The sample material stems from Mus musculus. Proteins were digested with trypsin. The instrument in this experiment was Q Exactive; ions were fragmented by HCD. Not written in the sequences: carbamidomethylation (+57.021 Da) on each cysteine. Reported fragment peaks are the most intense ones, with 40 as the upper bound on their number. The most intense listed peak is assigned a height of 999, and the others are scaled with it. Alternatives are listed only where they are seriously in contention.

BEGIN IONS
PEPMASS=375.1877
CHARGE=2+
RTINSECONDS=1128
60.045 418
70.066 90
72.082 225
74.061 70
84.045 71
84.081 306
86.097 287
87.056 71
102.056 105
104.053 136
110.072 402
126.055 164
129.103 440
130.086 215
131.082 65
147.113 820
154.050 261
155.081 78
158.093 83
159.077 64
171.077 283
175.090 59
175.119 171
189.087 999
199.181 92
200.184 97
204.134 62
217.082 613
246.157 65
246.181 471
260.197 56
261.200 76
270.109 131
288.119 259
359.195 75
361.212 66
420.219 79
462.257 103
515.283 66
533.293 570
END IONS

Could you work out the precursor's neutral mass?
Computed: 748.361 Da. Method: (m/z − 1.00728) × 2.

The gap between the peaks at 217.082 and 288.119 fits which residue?
The gap comes to 71.037. The residue that fits is alanine (A), residue mass 71.037.

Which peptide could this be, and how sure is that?
SEATDVK 99%

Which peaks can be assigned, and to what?
a1 60.045 | V immonium 72.082 | T immonium 74.061 | E-H2O immonium 84.045 | K-NH3 immonium 84.081 | E immonium 102.056 | y1-H2O 129.103 | y1-NH3 130.086 | y1 147.113 | a2 189.087 | b2 217.082 | y2 246.181 | b3-H2O 270.109 | b3 288.119 | y3 361.212 | y4 462.257 | y5-H2O 515.283 | y5 533.293